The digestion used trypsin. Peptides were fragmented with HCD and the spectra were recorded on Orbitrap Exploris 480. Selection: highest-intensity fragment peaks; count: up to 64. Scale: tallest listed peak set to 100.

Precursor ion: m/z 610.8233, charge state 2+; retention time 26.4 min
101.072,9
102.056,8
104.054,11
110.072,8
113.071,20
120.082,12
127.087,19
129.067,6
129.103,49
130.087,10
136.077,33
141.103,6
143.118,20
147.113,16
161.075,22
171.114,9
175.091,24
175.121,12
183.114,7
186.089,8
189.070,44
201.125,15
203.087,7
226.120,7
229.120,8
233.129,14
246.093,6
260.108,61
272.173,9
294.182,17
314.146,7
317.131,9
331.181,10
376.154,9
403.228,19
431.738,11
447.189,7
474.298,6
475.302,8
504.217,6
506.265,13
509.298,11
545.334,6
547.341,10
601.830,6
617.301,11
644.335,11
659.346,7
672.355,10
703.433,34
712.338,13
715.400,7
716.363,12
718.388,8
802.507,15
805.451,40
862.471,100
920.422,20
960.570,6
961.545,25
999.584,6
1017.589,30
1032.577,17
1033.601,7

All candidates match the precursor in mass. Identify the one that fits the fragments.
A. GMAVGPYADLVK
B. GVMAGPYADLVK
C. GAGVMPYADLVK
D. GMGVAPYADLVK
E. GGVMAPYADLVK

A.

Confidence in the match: 99%
Assigned peaks:
ion	m/z
immonium M	104.054
y1-H2O+	129.103
y1-NH3+	130.087
immonium Y	136.077
internal-AV-CO	143.118
y1+	147.113
a2+	161.075
internal-AV	171.114
internal-MA-CO	175.091
b2+	189.070
internal-DL-CO	201.125
internal-MA	203.087
internal-DL	229.120
b3+	260.108
y7++	403.228
y8++	431.738
internal-PYAD	447.189
y4+	474.298
y5+	545.334
internal-PYADLV	659.346
y7+	805.451
y8+	862.471
y9+	961.545
y10+	1032.577
Looks chimeric with: AGGQVTKLDKVMDLPAPYDKPGMEPDFK, charge 5, m/z 610.31; its peaks: b2+ 129.067, b3+ 186.089, y2+ 294.182, b4+ 314.146, y4+ 506.265, y8+ 920.422